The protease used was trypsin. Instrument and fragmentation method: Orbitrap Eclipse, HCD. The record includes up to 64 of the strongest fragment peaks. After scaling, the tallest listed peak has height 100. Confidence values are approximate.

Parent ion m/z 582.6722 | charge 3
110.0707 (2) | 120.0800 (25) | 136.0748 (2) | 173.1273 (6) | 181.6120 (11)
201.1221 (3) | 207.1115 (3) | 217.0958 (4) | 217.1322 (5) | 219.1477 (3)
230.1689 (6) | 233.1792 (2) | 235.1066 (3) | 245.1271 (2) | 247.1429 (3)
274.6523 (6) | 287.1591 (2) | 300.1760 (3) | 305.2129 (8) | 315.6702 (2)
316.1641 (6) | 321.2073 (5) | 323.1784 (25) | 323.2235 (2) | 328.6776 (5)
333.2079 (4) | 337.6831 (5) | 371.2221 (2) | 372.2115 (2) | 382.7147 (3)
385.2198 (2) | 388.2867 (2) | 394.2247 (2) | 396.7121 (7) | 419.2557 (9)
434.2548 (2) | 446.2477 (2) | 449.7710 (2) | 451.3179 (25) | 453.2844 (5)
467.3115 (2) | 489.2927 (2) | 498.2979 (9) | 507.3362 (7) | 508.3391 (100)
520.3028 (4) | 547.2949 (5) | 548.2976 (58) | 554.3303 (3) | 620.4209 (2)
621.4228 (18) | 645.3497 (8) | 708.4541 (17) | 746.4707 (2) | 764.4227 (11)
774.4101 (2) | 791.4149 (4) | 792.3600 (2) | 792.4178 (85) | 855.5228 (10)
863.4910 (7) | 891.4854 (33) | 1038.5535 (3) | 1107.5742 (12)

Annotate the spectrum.
y1+ = 451.3179, y2+ = 508.3391, y3+ = 621.4228, y4+ = 708.4541, y5+ = 855.5228, b1+ = 419.2557, b2+ = 548.2976, b3+ = 645.3497, b4+ = 792.4178, b5+ = 891.4854, b6+ = 1038.5535, b4-H2O+ = 774.4101, b7-H2O+ = 1107.5742, a2+ = 520.3028, a4+ = 764.4227, a5+ = 863.4910, SL-CO internal = 173.1273, SL internal = 201.1221, FS-CO internal = 207.1115, FS-H2O internal = 217.0958, PF-CO internal = 217.1322, FV-CO internal = 219.1477, FS internal = 235.1066, PF internal = 245.1271, FV internal = 247.1429, Imm-F = 120.0800, cleaved tag = 305.2129

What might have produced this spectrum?
* [+304.2071]-NEPFVFSLGK[+304.2071] | 0.99

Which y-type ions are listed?
y1, y2, y3, y4 and y5.

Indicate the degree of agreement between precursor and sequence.
The error is -3.5 ppm, given a calculated m/z of 582.6742.

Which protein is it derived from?
Peptidyl-prolyl cis-trans isomerase FKBP5 (FKBP5, Q13451), residues 74 to 83.

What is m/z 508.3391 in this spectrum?
The annotation at m/z 508.3391 is y2+, which stands for the last 2 residues (GK), charge 1+.